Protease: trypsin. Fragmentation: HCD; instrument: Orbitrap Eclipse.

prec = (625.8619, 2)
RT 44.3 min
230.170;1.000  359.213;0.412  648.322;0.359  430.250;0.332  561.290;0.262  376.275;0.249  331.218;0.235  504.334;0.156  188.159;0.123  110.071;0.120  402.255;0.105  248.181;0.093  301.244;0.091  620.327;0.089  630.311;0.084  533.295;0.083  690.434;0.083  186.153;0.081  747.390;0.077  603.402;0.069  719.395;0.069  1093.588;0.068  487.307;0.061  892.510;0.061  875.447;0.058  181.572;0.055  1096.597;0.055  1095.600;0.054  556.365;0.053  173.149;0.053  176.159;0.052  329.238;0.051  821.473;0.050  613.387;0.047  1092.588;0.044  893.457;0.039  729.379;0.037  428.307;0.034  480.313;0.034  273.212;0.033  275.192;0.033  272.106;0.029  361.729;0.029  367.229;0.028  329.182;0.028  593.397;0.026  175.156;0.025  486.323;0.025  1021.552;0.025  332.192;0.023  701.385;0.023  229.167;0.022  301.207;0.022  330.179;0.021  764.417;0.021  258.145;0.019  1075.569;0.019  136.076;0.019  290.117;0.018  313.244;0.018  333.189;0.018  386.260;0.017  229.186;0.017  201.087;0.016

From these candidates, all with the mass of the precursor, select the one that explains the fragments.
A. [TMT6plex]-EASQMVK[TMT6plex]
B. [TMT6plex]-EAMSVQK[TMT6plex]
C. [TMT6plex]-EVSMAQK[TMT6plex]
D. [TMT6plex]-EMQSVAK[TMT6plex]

Answer: B ([TMT6plex]-EAMSVQK[TMT6plex]). b and y ions matched: 6 for A, 12 for B, 6 for C and 4 for D.

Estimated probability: 0.99
Ions assigned: 230.170 = tag ion; 359.213 = b1; 648.322 = b4; 430.250 = b2; 561.290 = b3; 376.275 = y1; 331.218 = a1; 504.334 = y2; 402.255 = a2; 620.327 = a4; 630.311 = b4-H2O; 533.295 = a3; 690.434 = y4; 747.390 = b5; 603.402 = y3; 719.395 = a5; 487.307 = y2-NH3; 892.510 = y6; 875.447 = b6; 821.473 = y5; 729.379 = b5-H2O; 272.106 = int AMS-H2O; 486.323 = y2-H2O; 290.117 = int AMS